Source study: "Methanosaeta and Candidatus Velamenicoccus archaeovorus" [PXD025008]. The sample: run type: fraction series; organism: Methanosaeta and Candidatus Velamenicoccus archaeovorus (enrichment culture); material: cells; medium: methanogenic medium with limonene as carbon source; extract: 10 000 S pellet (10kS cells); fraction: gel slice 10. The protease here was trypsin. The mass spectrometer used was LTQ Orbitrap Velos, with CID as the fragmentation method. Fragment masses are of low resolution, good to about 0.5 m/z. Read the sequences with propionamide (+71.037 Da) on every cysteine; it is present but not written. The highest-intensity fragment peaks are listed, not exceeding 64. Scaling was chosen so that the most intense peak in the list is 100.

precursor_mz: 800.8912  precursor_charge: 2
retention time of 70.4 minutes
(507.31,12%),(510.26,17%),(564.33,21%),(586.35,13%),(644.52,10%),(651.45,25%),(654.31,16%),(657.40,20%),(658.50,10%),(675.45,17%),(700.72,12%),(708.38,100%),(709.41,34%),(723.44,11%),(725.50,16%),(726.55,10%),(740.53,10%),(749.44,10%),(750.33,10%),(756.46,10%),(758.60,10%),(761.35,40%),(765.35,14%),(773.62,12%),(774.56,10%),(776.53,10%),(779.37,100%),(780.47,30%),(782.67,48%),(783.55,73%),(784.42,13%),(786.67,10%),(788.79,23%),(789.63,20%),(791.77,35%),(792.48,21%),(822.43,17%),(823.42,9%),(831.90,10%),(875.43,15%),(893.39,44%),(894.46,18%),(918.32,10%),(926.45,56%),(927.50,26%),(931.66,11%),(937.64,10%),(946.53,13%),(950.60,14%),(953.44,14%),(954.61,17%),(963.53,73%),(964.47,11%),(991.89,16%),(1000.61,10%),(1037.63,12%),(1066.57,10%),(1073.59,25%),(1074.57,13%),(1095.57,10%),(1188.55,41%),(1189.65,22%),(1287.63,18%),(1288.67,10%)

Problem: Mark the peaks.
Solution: b5-18 (510.26) | y4 (564.33) | y11(2+) (644.52) | y5 (651.45) | b6-18 (657.40) | b6-18+i (658.50) | b6 (675.45) | y6 (708.38) | y6+i (709.41) | y7 (779.37) | y7+i (780.47) | p-18(2+) (791.77) | b7 (822.43) | b7+i (823.42) | b8-18 (875.43) | b8 (893.39) | b8+i (894.46) | y8 (926.45) | y8+i (927.50) | b9 (950.60) | b10 (1037.63) | y9 (1073.59) | y9+i (1074.57) | y10 (1188.55) | y10+i (1189.65) | y11 (1287.63) | y11+i (1288.67)

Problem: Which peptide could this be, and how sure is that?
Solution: EAIVDFFAGSNQFR
Match confidence: 0.99